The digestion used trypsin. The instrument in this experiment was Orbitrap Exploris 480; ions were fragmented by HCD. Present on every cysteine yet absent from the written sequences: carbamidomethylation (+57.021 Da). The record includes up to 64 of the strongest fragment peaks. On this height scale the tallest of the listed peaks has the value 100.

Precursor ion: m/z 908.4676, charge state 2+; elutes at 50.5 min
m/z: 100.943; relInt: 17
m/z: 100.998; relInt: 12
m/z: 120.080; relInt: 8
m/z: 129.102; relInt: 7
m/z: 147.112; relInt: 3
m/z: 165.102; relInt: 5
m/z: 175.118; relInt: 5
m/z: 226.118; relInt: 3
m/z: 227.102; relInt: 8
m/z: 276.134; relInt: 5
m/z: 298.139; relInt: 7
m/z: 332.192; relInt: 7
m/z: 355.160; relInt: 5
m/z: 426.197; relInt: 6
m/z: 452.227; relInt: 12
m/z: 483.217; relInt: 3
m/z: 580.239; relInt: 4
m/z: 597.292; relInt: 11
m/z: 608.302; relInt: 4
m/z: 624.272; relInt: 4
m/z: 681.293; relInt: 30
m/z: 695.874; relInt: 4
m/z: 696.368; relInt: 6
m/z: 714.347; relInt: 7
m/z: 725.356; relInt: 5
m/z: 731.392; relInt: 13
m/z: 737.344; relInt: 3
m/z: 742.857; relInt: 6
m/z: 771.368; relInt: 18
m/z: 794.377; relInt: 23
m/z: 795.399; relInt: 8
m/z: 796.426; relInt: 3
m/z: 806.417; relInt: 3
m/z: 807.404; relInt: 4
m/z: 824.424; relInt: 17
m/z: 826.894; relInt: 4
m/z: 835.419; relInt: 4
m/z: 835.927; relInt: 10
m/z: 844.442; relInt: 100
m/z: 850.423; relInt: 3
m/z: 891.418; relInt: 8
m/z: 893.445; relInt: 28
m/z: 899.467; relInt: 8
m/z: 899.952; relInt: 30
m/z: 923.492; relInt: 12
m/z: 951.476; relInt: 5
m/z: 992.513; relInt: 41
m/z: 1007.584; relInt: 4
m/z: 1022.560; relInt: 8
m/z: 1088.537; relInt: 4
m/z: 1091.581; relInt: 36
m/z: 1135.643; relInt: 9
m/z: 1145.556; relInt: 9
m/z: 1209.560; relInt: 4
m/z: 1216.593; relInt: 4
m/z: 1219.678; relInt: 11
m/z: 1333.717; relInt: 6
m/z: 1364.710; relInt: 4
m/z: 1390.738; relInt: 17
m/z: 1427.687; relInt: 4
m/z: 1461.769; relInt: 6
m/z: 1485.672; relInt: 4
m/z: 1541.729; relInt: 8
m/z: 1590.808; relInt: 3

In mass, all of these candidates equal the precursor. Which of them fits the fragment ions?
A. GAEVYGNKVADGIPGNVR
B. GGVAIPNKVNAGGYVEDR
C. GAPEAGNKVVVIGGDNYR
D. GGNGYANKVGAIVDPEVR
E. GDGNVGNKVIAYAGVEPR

Option C.

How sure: 99%
Matched peaks:
- 175.118: y1
- 452.227: y3
- 624.272: y5
- 681.293: y6
- 794.377: y7
- 893.445: y8
- 992.513: y9
- 1091.581: y10
- 1219.678: y11
- 1333.717: y12
- 1390.738: y13
- 695.874: y13++
- 1461.769: y14
- 731.392: y14++
- 1590.808: y15
- 844.442: y16++
- 226.118: b3
- 355.160: b4
- 426.197: b5
- 483.217: b6
- 725.356: b8
- 824.424: b9
- 923.492: b10
- 1022.560: b11
- 1135.643: b12
- 1364.710: b15
- 835.927: y16-NH3++
- 580.239: b7-NH3
- 806.417: b9-H2O
- 807.404: b9-NH3
- 796.426: a9
- 899.467: precursor-H2O++
- 899.952: precursor-NH3++
- 227.102: internal-PE
- 298.139: internal-APE